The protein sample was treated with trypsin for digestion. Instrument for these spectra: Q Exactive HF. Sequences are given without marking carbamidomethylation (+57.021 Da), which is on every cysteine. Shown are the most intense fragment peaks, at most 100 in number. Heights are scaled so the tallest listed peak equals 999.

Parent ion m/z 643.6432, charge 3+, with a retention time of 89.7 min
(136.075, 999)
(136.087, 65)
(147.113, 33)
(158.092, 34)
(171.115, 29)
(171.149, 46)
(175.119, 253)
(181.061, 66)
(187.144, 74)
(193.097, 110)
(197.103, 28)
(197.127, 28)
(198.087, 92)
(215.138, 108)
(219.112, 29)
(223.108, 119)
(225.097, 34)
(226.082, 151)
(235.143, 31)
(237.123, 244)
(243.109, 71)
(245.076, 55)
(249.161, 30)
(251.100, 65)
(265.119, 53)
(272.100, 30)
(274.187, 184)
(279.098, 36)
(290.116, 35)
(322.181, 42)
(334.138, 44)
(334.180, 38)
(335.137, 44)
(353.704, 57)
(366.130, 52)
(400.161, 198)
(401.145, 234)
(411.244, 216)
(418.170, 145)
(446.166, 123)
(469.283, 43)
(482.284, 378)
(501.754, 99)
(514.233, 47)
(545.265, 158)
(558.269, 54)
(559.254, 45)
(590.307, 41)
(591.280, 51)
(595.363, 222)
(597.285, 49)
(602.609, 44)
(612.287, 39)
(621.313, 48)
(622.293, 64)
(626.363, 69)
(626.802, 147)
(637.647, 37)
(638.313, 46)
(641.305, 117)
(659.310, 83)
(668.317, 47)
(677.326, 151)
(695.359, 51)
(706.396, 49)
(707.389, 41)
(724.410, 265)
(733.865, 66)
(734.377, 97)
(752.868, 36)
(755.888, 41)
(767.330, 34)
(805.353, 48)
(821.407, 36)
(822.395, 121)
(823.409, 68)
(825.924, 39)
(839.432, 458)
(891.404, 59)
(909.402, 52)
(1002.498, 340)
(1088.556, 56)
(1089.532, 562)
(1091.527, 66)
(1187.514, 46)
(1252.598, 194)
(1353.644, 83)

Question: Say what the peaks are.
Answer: y1 175.119, y2 274.187, y3 411.244, y4 482.284, y5 595.363, y6 724.410, y7 839.432, y8 1002.498, y8^2 501.754, y9 1089.532, y9^2 545.265, y10 1252.598, y10^2 626.802, y11 1353.644, y12^2 733.865, b2 243.109, b6 677.326, y1-NH3 158.092, y6-H2O 706.396, y6-NH3 707.389, y6-H2O^2 353.704, y11-H2O^2 668.317, b2-H2O 225.097, b2-NH3 226.082, b4-NH3 446.166, b5-H2O 558.269, b5-NH3 559.254, b6-H2O 659.310, b8-H2O 909.402, int(LT-CO) 187.144, int(LT-H2O) 197.127, int(LT) 215.138, int(YS-CO) 223.108, int(TY-CO) 237.123, int(DE) 245.076, int(YS) 251.100, int(TY) 265.119, int(YD) 279.098, int(NGY) 335.137, int(SYD) 366.130, imm Y 136.075

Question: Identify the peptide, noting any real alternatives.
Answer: QNGYLTYSYDELAHVR 0.99

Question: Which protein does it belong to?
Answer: NADPH-dependent aldo-keto reductase (BATR1942_10100, A0ABM5LYE0), residues 218 to 233.

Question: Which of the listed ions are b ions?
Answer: b2 and b6.